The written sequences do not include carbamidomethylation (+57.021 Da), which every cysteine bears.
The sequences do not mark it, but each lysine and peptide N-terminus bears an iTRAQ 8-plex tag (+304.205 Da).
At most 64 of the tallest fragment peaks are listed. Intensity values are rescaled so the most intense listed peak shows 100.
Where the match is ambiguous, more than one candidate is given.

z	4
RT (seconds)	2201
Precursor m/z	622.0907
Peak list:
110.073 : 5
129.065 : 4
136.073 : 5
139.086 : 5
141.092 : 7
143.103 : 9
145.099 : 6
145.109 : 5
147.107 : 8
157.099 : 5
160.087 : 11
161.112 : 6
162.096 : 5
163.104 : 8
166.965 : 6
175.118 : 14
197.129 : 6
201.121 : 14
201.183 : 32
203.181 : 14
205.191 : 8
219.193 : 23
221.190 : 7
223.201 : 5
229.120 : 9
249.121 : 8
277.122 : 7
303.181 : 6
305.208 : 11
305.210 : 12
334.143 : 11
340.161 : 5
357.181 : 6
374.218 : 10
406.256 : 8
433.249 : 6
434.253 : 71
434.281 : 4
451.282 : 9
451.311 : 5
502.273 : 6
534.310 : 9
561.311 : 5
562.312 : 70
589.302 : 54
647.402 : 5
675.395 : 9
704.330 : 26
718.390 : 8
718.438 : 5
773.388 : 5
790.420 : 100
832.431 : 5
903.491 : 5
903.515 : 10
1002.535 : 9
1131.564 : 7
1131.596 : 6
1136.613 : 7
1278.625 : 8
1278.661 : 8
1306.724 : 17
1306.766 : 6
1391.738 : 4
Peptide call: EQIDIFEGIKDSQAQR - very strong, 99%
Modified residues: only the fixed ones
Chemical formula: C94[13C]14H177N29[15N]2O35
Theoretical neutral mass: 2484.3434 Da
Precursor mass error: -3.9 ppm
Share of listed intensity explained: 57%
Cleavages seen: 14 of 15
Species: Mus musculus
Observed mass: 2484.334 Da
Order taken from the database: G8-I9
Peak assignments:
790.420  b4
434.253  b1
562.312  b2
589.302  y5
704.330  y6
1306.724  y9
175.118  y1
305.210  cleaved tag
903.515  b5
374.218  y3
534.310  a2
675.395  b3
718.390  y10++
406.256  a1
1136.613  y7
502.273  y4
303.181  y2
773.388  b4-NH3
718.438  int. GIKD
647.402  a3

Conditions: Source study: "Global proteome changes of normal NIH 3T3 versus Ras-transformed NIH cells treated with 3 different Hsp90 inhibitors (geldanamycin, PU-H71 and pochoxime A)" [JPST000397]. Derived from Mus musculus. Sample details: material: cultured fibroblast cells; time: 24 h treatment; medium: DMEM with 10% fetal bovine serum; mixed in run: normal NIH-3T3 and Ras-transformed NIH-3T3 cells treated with vehicle (DMSO), geldanamycin, PU-H71 or pochoxime A. The proteins had been digested by trypsin. Analysis was carried out on TripleTOF 5600.